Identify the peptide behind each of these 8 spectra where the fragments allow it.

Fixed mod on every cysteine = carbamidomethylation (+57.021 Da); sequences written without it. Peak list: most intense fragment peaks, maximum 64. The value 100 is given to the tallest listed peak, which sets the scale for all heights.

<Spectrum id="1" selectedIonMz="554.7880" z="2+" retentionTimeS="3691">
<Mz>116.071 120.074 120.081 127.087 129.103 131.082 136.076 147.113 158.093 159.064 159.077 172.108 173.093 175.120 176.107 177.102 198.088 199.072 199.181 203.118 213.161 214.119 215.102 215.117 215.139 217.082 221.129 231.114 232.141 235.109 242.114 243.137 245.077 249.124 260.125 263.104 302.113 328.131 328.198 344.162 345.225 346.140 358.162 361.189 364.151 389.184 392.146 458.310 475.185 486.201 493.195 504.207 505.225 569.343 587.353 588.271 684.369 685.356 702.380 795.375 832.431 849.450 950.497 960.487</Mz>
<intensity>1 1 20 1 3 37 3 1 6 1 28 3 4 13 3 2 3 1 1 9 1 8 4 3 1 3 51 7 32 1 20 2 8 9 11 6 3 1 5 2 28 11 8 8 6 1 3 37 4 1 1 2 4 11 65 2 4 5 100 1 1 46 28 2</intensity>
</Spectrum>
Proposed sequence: SATFDELIGR 99%
Residues the ladder does not order: S1-A2
Marked peaks: 175.120 = y(1), 232.141 = y(2), 345.225 = y(3), 458.310 = y(4), 587.353 = y(5), 702.380 = y(6), 849.450 = y(7), 950.497 = y(8), 159.077 = b(2), 260.125 = b(3), 158.093 = y(1)-17, 215.117 = y(2)-17, 328.198 = y(3)-17, 569.343 = y(5)-18, 684.369 = y(6)-18, 685.356 = y(6)-17, 242.114 = b(3)-18, 389.184 = b(4)-18, 504.207 = b(5)-18, 131.082 = a(2), 173.093 = internal AT, 215.139 = internal EL-28, 217.082 = internal DE-28, 221.129 = internal TF-28, 231.114 = internal TF-18, 235.109 = internal FD-28, 243.137 = internal EL, 245.077 = internal DE, 249.124 = internal TF, 263.104 = internal FD, 346.140 = internal TFD-18, 358.162 = internal DEL, 364.151 = internal TFD, 392.146 = internal FDE, 493.195 = internal TFDE, 120.081 = imm. F

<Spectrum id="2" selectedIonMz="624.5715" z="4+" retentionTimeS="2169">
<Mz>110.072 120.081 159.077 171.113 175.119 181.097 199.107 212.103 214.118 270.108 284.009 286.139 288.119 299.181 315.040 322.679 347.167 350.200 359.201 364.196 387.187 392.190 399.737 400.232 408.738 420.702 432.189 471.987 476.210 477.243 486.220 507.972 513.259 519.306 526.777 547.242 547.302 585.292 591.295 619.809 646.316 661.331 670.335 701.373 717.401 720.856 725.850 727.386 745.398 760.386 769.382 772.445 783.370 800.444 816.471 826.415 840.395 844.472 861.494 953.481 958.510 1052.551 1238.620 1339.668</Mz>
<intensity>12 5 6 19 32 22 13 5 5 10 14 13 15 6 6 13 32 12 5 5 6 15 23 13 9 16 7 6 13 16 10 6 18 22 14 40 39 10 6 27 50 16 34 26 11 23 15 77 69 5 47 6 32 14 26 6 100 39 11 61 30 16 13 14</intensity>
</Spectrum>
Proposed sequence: [Acetyl]-KKTFPTVNPTTGEVIGHVAEGDR 90%
Residues the ladder does not order: K2-N8, G21-D22
Marked peaks: 175.119 = y(1), 347.167 = y(3), 476.210 = y(4), 547.242 = y(5), 646.316 = y(6), 783.370 = y(7), 392.190 = y(7)(2+), 840.395 = y(8), 420.702 = y(8)(2+), 953.481 = y(9), 477.243 = y(9)(2+), 1052.551 = y(10), 526.777 = y(10)(2+), 591.295 = y(11)(2+), 1238.620 = y(12), 619.809 = y(12)(2+), 1339.668 = y(13), 670.335 = y(13)(2+), 720.856 = y(14)(2+), 769.382 = y(15)(2+), 513.259 = y(15)(3+), 171.113 = b(1), 661.331 = y(13)-18(2+), 760.386 = y(15)-18(2+), 159.077 = internal TG, 181.097 = internal PT-18, 199.107 = internal PT, 212.103 = internal NP, 214.118 = internal VN, 270.108 = internal TGE-18, 286.139 = internal GEV, 288.119 = internal TGE, 387.187 = internal TGEV, 486.220 = internal PTTGE, 585.292 = internal PTTGEV, 110.072 = imm. H, 120.081 = imm. F

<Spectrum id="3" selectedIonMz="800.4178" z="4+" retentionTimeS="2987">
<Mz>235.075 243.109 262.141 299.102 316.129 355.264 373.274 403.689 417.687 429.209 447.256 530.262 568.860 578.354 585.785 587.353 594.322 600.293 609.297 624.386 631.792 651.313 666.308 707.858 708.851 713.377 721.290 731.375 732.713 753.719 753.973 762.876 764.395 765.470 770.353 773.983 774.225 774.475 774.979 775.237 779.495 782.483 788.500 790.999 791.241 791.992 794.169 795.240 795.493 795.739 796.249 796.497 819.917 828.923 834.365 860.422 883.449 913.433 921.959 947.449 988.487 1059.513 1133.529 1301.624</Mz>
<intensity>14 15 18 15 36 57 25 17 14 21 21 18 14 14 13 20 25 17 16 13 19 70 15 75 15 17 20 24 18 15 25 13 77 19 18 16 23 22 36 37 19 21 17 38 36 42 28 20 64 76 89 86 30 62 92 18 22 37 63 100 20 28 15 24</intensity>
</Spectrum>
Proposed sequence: VVARSMGGKEDLIWELLNQAQEHFGKDK 90%
Residues the ladder does not order: V1-I13, N18-Q19, G25-K26, D27-K28
Marked peaks: 262.141 = y(2), 447.256 = y(4), 594.322 = y(5), 731.375 = y(6), 860.422 = y(7), 988.487 = y(8), 1059.513 = y(9), 530.262 = y(9)(2+), 1301.624 = y(11), 651.313 = y(11)(2+), 707.858 = y(12)(2+), 764.395 = y(13)(2+), 828.923 = y(14)(2+), 921.959 = y(15)(2+), 713.377 = y(6)-18, 585.785 = y(10)-17(2+), 819.917 = y(14)-18(2+), 913.433 = y(15)-17(2+), 429.209 = internal IWE

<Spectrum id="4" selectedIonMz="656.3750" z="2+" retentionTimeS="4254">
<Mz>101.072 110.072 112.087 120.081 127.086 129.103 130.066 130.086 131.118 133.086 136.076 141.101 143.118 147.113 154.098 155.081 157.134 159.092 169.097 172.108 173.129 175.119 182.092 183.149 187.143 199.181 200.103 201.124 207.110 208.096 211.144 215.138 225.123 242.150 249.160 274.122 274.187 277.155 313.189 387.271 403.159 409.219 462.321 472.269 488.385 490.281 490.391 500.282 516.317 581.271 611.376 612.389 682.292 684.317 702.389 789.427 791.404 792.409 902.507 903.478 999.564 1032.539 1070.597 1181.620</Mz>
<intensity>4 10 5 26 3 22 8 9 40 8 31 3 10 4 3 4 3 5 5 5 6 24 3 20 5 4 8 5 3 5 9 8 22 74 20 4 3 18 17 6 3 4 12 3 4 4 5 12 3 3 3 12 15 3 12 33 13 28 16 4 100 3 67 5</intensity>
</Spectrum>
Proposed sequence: IQAPLSWELVR 99%
Residues the ladder does not order: I1-Q2
Marked peaks: 175.119 = y(1), 274.187 = y(2), 387.271 = y(3), 516.317 = y(4), 702.389 = y(5), 789.427 = y(6), 902.507 = y(7), 999.564 = y(8), 500.282 = y(8)(2+), 1070.597 = y(9), 242.150 = b(2), 313.189 = b(3), 1181.620 = y(10)-17, 225.123 = b(2)-17, 141.101 = internal AP-28, 169.097 = internal AP, 172.108 = internal QA-28, 173.129 = internal LS-28, 183.149 = internal PL-28, 200.103 = internal QA, 201.124 = internal LS, 211.144 = internal PL, 403.159 = internal SWE, 101.072 = imm. Q, 112.087 = imm. R-17, 159.092 = imm. W

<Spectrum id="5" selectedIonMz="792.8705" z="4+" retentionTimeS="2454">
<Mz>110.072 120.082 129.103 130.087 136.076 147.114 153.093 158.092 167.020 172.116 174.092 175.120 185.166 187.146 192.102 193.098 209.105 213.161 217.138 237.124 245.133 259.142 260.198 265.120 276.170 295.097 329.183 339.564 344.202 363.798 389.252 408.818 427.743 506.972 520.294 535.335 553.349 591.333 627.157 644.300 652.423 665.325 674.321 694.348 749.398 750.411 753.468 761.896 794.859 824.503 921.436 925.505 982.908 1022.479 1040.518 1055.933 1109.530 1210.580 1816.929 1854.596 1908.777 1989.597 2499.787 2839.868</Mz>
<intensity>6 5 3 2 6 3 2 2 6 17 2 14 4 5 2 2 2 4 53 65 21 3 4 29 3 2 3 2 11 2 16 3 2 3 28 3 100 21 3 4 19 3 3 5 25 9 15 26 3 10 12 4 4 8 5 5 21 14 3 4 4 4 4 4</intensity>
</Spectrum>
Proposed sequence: [Carbamyl]-VVATGGYGRTYFSCTSAHTSTGDGTAMITR 90%
Residues the ladder does not order: V1-A17, S20-T21, G22-D23, G24-T25
Marked peaks: 175.120 = y(1), 276.170 = y(2), 389.252 = y(3), 520.294 = y(4), 591.333 = y(5), 749.398 = y(7), 921.436 = y(9), 1109.530 = y(11), 1210.580 = y(12), 674.321 = y(13)(2+), 158.092 = y(1)-17, 259.142 = y(2)-17, 665.325 = y(13)-18(2+), 329.183 = internal VATG, 110.072 = imm. H, 120.082 = imm. F, 136.076 = imm. Y

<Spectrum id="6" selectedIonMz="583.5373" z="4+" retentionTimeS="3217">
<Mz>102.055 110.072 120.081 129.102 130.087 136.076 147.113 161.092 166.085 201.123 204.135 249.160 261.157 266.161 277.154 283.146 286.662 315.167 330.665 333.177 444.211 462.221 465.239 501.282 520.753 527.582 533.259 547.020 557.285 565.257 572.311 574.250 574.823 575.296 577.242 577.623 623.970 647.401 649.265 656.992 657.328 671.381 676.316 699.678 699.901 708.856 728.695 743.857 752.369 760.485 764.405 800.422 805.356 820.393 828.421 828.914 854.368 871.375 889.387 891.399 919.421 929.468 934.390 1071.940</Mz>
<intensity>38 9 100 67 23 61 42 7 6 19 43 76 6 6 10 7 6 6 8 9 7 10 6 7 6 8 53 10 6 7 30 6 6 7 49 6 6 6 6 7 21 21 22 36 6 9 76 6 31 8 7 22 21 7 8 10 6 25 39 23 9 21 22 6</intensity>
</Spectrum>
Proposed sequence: FSQHARTSGRVAVEEVDEEGK 99%
Residues the ladder does not order: H4-T7, G9-V13
Marked peaks: 147.113 = y(1), 204.135 = y(2), 333.177 = y(3), 462.221 = y(4), 577.242 = y(5), 676.316 = y(6), 805.356 = y(7), 934.390 = y(8), 708.856 = y(13)(2+), 752.369 = y(14)(2+), 656.992 = y(18)(3+), 699.678 = y(19)(3+), 728.695 = y(20)(3+), 828.421 = b(7), 623.970 = b(17)(3+), 129.102 = y(1)-18, 130.087 = y(1)-17, 315.167 = y(3)-18, 444.211 = y(4)-18, 743.857 = y(14)-17(2+), 800.422 = a(7), 102.055 = imm. E, 110.072 = imm. H, 120.081 = imm. F

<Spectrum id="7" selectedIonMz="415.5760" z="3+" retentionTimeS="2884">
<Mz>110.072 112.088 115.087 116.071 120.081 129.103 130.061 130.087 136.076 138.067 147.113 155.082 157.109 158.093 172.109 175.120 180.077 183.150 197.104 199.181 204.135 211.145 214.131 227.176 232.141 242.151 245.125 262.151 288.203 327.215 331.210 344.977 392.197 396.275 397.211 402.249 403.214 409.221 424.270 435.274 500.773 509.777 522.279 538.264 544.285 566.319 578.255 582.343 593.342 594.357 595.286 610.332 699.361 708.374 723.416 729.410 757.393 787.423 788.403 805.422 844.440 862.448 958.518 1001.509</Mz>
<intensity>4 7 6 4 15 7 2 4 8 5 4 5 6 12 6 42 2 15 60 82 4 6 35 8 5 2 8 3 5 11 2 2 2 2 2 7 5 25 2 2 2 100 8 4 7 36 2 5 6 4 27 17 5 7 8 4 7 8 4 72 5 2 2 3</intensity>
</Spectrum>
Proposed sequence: LIGRPIGEFSR 99%
Residues the ladder does not order: G3-R4
Marked peaks: 175.120 = y(1), 262.151 = y(2), 409.221 = y(3), 538.264 = y(4), 595.286 = y(5), 708.374 = y(6), 805.422 = y(7), 403.214 = y(7)(2+), 509.777 = y(9)(2+), 566.319 = y(10)(2+), 227.176 = b(2), 157.109 = y(1)-18, 158.093 = y(1)-17, 245.125 = y(2)-17, 392.197 = y(3)-17, 578.255 = y(5)-17, 788.403 = y(7)-17, 500.773 = y(9)-18(2+), 199.181 = a(2), 183.150 = internal PI-28, 211.145 = internal PI, 214.131 = internal GR, 327.215 = internal IGR, 397.211 = internal PIGE, 424.270 = internal IGRP, 112.088 = imm. R-17, 120.081 = imm. F

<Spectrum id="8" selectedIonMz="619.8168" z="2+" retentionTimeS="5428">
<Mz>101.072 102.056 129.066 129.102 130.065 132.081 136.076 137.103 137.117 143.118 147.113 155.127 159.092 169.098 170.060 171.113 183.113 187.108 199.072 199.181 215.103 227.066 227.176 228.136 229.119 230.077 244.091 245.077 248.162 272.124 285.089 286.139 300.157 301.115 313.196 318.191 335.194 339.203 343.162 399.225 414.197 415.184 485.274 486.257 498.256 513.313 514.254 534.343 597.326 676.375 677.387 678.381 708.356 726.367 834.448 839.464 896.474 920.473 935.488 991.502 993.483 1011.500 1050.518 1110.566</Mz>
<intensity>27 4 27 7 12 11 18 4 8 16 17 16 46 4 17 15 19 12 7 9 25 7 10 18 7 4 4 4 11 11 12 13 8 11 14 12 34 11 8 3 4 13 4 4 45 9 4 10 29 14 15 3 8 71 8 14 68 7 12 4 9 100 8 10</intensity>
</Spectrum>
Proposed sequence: GVAN[Deamidated]GIEVYSTK 55% / GAVN[Deamidated]GIEVYSTK 40%
Marked peaks, taking the likeliest candidate: 147.113 = y(1), 248.162 = y(2), 335.194 = y(3), 498.256 = y(4), 597.326 = y(5), 726.367 = y(6), 896.474 = y(8), 1011.500 = y(9), 228.136 = b(3), 343.162 = b(4), 708.356 = y(6)-18, 993.483 = y(9)-18, 129.102 = a(2), 143.118 = internal VA-28, 171.113 = internal VA, 229.119 = internal EV, 244.091 = internal AN[Deamidated]G, 286.139 = internal VAN[Deamidated], 300.157 = internal GIE, 399.225 = internal GIEV, 415.184 = internal N[Deamidated]GIE, 102.056 = imm. E, 136.076 = imm. Y

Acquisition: Sample species: Homo sapiens. Fragmentation: HCD.